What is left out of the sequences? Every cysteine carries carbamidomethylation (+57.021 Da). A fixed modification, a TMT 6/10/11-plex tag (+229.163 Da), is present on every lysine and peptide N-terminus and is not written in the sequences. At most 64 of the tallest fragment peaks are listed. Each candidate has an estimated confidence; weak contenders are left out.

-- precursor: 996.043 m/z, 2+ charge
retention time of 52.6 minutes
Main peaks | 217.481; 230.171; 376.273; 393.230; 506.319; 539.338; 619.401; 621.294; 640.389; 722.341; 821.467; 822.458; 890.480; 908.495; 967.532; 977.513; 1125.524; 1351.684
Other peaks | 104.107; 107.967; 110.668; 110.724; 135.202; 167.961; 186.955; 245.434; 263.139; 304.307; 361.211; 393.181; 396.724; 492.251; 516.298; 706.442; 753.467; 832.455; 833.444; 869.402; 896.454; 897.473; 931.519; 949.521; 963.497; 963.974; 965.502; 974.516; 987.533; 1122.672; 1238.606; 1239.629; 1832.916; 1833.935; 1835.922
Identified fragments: 230.17 (tag ion) | 640.39 (y3+) | 376.27 (y1+) | 1125.52 (b7+) | 1351.68 (b9+) | 539.34 (y2+) | 722.34 (b4+) | 621.29 (b3+) | 361.21 (b1+) | 753.47 (y4+) | 987.53 (precursor-NH3++) | 1238.61 (b8+) | 492.25 (b2+) | 1122.67 (y7+) | 869.40 (b5+)
Match: MMETFQQLITYK (confident)
Mods: only the fixed ones
Formula: C85[13C]8H149N17[15N]2O24S2
Cleavages seen: 10 of 11
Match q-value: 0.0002
Protein: Ubiquitin-protein ligase E3A (Ube3a, A0ABK0L068)
Location: 332-343

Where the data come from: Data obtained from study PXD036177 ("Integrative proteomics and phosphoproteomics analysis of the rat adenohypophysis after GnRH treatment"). Sample species: Rattus norvegicus. Recorded for this sample: material: adenohypophysis; multiplexed conditions: negative control and GnRH (gonadorelin) treated. Digestion protease: trypsin. Peptides were fragmented with HCD and the spectra were recorded on Q Exactive HF.